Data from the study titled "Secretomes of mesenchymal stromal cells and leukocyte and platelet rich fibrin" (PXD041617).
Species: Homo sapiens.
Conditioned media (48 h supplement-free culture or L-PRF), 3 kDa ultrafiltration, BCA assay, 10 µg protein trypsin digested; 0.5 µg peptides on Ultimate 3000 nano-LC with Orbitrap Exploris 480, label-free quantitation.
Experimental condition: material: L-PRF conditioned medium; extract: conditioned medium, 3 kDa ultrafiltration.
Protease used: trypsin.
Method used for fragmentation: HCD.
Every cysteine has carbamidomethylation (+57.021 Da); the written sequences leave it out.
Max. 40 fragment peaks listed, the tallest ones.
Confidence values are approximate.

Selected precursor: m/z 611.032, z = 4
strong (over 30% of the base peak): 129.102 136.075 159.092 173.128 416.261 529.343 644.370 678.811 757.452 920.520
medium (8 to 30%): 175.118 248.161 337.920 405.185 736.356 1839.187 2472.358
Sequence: SLWNGDTGECTDNAYIDIQLR
Match probability: 90%
Alternatives: none
PTMs: only the fixed ones; Formula: C103H157N29O38S; Backbone bonds with an ion: 6 of 20; Taxon: Homo sapiens; Measured neutral mass: 2440.099 Da; Residues the ladder does not order: S1-A14, Q19-L20
Ions assigned:
175.118  y1
416.261  y3
529.343  y4
644.370  y5
757.452  y6
920.520  y7
173.128  a2
136.075  Y immonium
159.092  W immonium